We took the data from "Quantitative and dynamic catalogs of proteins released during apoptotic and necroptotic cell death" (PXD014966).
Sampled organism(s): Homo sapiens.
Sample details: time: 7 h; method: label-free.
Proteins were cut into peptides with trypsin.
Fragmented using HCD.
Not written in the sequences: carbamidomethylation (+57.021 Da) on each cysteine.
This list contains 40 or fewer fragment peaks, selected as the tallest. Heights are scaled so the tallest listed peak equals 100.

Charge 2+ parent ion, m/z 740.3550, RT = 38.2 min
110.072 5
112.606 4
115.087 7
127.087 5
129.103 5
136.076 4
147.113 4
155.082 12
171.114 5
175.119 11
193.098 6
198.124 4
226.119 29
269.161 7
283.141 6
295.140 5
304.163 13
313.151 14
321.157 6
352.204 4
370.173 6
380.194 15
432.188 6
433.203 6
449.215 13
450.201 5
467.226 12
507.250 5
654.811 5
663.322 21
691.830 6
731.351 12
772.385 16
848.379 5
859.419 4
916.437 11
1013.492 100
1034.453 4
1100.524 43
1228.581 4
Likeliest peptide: PGPQSPGSPLEEER (prob. 0.90)
Mods: none; Residues whose order the peaks leave open: P9-E11
Assigned peaks:
- y9, 1013.492
- y10, 1100.524
- internal PQ, 226.119
- y12++, 663.322
- y6, 772.385
- b4, 380.194
- internal PQS, 313.151
- b5-H2O, 449.215
- y2, 304.163
- b2, 155.082
- b5, 467.226
- precursor-H2O++, 731.351
- y1, 175.119
- y8, 916.437
- y3, 433.203
- internal GPQ, 283.141
- y13++, 691.830
- internal GPQS, 370.173
- y12-NH3++, 654.811
- b5-NH3, 450.201
- a2, 127.087
- internal PQS-H2O, 295.140
- y9++, 507.250
- y11, 1228.581
- y7, 859.419
- internal PQ-CO, 198.124